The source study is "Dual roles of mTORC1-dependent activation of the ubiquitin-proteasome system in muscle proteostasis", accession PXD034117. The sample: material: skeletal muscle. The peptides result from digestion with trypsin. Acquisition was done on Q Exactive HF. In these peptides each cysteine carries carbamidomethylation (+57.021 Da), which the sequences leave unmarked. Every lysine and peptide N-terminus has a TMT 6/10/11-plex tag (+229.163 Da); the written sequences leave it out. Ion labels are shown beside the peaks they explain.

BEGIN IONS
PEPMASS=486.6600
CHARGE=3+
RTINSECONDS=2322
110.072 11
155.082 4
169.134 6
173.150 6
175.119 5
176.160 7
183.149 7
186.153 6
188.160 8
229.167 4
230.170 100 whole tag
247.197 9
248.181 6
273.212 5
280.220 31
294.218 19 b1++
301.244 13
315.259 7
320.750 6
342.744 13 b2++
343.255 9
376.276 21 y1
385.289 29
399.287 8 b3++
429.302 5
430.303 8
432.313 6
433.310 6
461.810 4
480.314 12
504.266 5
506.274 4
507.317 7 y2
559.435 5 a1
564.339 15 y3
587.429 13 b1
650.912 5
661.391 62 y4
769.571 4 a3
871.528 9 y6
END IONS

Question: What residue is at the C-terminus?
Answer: K (lysine).

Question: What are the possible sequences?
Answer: KPIPGMK
Match confidence: highly likely
Alternatives: none

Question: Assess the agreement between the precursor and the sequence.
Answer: The expected m/z is 486.6542, making the error +11.9 ppm.